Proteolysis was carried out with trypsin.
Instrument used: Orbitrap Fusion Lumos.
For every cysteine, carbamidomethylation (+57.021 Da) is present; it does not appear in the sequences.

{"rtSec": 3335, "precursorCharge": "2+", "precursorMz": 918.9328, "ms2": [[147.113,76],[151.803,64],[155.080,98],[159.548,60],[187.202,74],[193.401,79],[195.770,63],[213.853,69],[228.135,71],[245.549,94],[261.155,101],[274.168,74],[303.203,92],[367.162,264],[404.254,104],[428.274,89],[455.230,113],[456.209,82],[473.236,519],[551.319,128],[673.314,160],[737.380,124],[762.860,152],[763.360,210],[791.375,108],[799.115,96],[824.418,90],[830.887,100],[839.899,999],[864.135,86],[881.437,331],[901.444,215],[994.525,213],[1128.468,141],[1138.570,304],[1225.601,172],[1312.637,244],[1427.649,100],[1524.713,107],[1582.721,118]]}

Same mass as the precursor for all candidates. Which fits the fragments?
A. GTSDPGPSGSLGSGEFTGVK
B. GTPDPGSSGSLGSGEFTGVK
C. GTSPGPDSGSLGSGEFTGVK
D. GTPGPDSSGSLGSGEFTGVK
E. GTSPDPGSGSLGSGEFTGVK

Result: D, GTPGPDSSGSLGSGEFTGVK.

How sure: very high
Fragment annotation: 147.113: y1, 303.203: y3, 404.254: y4, 551.319: y5, 737.380: y7, 824.418: y8, 881.437: y9, 994.525: y10, 1138.570: y12, 1225.601: y13, 1312.637: y14, 1427.649: y15, 1524.713: y16, 762.860: y16^2, 791.375: y17^2, 839.899: y18^2, 830.887: y18-H2O^2, 228.135: a3, 155.080: int PG, 367.162: int PGPD, 763.360: y16^2 iso1